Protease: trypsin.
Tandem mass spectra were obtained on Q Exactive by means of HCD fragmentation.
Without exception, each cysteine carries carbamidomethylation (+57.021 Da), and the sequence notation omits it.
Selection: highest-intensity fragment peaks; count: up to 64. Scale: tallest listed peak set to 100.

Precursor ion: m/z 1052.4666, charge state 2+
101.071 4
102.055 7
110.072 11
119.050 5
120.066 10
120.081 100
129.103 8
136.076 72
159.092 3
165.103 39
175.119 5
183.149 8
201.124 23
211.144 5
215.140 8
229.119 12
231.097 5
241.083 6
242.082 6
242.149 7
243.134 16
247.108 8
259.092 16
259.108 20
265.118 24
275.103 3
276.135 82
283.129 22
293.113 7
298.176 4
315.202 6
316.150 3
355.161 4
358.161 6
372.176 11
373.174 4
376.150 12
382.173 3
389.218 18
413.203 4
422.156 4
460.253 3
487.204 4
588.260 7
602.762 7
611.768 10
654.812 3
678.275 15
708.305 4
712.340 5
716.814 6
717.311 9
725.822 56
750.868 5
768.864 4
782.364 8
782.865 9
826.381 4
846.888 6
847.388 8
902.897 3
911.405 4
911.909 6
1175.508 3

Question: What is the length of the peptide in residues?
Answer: 18 residues long.

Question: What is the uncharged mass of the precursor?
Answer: With 1.00728 as the proton mass, (m/z − 1.00728) × 2 = 2102.919 Da.

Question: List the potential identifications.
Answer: FQLADHNHDGSLDLEEYT - very high

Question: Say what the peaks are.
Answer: [(120.08, "imm(F)"), (276.14, "b2"), (136.08, "imm(Y)"), (725.82, "b13^2+"), (265.12, "y2-H2O"), (201.12, "internal SL"), (283.13, "y2"), (259.11, "b2-NH3"), (389.22, "b3"), (259.09, "internal EE"), (243.13, "internal LE"), (229.12, "internal LD"), (372.18, "internal LEE"), (110.07, "imm(H)"), (611.77, "b11^2+"), (120.07, "y1"), (717.31, "b13-NH3^2+"), (782.87, "b14^2+ isotope"), (847.39, "b15^2+ isotope"), (215.14, "internal LE-CO"), (782.36, "b14^2+"), (602.76, "b11-H2O^2+"), (102.06, "y1-H2O"), (293.11, "internal EY"), (242.15, "internal QL"), (241.08, "internal EE-H2O"), (846.89, "b15^2+"), (911.91, "b16^2+ isotope"), (358.16, "internal DLE"), (716.81, "b13-H2O^2+"), (231.10, "internal EE-CO"), (712.34, "b6"), (101.07, "imm(Q)"), (422.16, "internal EEY"), (373.17, "internal DGSL"), (487.20, "internal DLEE"), (911.41, "b16^2+"), (826.38, "b7"), (460.25, "b4"), (902.90, "b16-NH3^2+"), (275.10, "internal EY-H2O"), (316.15, "internal SLD")]